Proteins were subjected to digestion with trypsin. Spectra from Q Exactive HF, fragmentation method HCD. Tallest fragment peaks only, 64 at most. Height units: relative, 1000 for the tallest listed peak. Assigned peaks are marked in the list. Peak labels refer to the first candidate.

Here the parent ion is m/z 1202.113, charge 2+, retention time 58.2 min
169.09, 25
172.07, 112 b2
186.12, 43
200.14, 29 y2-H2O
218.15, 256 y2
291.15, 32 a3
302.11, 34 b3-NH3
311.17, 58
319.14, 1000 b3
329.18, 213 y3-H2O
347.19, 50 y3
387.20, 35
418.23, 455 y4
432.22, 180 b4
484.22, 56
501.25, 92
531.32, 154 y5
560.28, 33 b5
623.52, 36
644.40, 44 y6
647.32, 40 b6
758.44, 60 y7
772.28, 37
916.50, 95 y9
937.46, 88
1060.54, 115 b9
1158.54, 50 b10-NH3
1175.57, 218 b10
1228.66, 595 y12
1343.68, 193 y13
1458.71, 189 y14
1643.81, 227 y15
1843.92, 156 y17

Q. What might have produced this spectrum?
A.
1) NGFIQSLK[+57.0215]DDPSQSANLLAEAK | 0.85

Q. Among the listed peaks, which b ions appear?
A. b2, b3, b4, b5, b6, b9 and b10.

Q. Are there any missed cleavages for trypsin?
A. No.

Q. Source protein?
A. Immunoglobulin G-binding protein A (spa, P38507, Staphylococcus aureus), residues 181 to 202.